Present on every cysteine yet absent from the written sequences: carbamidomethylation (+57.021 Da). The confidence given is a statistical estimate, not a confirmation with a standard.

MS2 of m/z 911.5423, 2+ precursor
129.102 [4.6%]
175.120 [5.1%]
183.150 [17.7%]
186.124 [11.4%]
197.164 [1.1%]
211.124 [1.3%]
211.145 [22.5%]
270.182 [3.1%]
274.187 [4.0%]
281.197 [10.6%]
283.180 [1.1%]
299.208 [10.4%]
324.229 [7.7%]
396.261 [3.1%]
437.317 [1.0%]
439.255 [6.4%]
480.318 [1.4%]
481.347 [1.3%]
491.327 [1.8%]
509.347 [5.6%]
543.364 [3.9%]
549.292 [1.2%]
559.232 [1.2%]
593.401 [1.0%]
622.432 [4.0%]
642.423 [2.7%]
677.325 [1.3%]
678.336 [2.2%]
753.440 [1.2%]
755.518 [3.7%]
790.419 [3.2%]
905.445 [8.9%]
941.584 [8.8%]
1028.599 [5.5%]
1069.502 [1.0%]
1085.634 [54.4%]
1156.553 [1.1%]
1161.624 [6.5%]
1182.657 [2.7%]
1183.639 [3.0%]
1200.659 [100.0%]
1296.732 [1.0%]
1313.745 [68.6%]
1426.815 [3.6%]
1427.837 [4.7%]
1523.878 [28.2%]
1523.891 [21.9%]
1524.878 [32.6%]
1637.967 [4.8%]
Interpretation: GKLPIIN[Deamidated]GSGELVALIAR
Probability: 99%
Monoisotopic mass: 1821.0724 Da | Share of listed intensity explained: 85% | Cleavages seen: 12 of 17 | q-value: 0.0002 | Protein's organism: Trichoplusia ni | Precursor neutral mass: 1821.070 Da | Residues the ladder does not order: G1-K2, G10-E11, A14-A17
Peak annotations:
| m/z | ion |
|---|---|
| 175.120 | y1 |
| 183.150 | LP-CO internal |
| 186.124 | b2 |
| 211.145 | LP internal |
| 281.197 | b3-H2O |
| 299.208 | b3 |
| 324.229 | LPI internal |
| 396.261 | b4 |
| 437.317 | LPII internal |
| 439.255 | PIIN[Deamidated] internal |
| 481.347 | a5 |
| 491.327 | b5-H2O |
| 509.347 | b5 |
| 543.364 | y5 |
| 622.432 | b6 |
| 642.423 | y6 |
| 753.440 | y15-H2O^2 |
| 755.518 | y7 |
| 941.584 | y9 |
| 1028.599 | y10 |
| 1085.634 | y11 |
| 1182.657 | y12-H2O |
| 1183.639 | y12-NH3 |
| 1200.659 | y12 |
| 1296.732 | y13-NH3 |
| 1313.745 | y13 |
| 1426.815 | y14 |
| 1523.878 | y15 |
| 1524.878 | y15 isotope |

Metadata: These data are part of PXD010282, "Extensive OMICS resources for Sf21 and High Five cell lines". The study covers Spodoptera frugiperda and Trichoplusia ni. Sample details: strain: High Five; material: cells; extract: tryptic peptides, high pH reversed-phase prefractionated; method: MaxQuant Andromeda peak list, HCD FTMS. Proteins were proteolysed with trypsin. These are deconvoluted peaks, so an ion of higher charge, the precursor included, can appear at its 1+ m/z.